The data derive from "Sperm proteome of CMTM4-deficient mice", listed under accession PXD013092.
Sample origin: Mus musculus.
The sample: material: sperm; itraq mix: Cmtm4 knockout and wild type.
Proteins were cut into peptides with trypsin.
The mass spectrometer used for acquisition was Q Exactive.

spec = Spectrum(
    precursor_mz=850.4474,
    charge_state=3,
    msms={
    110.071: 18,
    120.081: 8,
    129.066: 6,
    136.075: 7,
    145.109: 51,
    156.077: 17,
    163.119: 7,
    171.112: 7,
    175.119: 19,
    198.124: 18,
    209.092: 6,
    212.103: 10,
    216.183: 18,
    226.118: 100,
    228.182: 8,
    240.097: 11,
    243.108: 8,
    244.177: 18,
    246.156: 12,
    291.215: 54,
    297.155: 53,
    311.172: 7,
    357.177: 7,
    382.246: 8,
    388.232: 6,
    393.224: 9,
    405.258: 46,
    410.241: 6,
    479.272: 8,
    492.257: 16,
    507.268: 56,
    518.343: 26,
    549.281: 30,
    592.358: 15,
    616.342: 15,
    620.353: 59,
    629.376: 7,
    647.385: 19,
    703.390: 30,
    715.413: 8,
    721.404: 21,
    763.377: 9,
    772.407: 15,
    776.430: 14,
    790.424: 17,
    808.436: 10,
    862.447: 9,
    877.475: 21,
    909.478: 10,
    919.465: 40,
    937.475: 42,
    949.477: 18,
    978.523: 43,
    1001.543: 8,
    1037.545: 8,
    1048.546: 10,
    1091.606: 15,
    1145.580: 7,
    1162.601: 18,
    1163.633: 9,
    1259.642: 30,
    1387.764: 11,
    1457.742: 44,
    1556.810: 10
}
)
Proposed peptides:
* [iTRAQ4plex]-TFNLTSEPQPQAITTEELNK[iTRAQ4plex] - 99%
PTMs: an iTRAQ 4-plex tag on the N-terminus and an iTRAQ 4-plex tag on K20; Molecular formula: C106[13C]6H181N27[15N]2O38; Calculated monoisotopic mass: 2548.3264 Da; Mass error: -2.4 ppm; Share of listed intensity explained: 68%; Bonds covered: 17 of 19; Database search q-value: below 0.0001; Species: Mus musculus; Measured neutral mass: 2548.320 Da
Matched peaks:
- 120.081: imm F
- 145.109: whole tag
- 198.124: int PQ-CO
- 226.118: int PQ
- 246.156: b1
- 291.215: y1
- 297.155: int PQA
- 357.177: int ELN
- 388.232: y2-NH3
- 393.224: b2
- 405.258: y2
- 410.241: int PQAI
- 479.272: a3
- 507.268: b3
- 518.343: y3
- 592.358: a4
- 620.353: b4
- 629.376: y4-H2O
- 647.385: y4
- 703.390: b5-H2O
- 721.404: b5
- 776.430: y5
- 790.424: b6-H2O
- 808.436: b6
- 862.447: y14-H2O²⁺
- 877.475: y6
- 909.478: a7
- 919.465: b7-H2O
- 937.475: b7
- 978.523: y7
- 1091.606: y8
- 1259.642: b10
- 1387.764: y11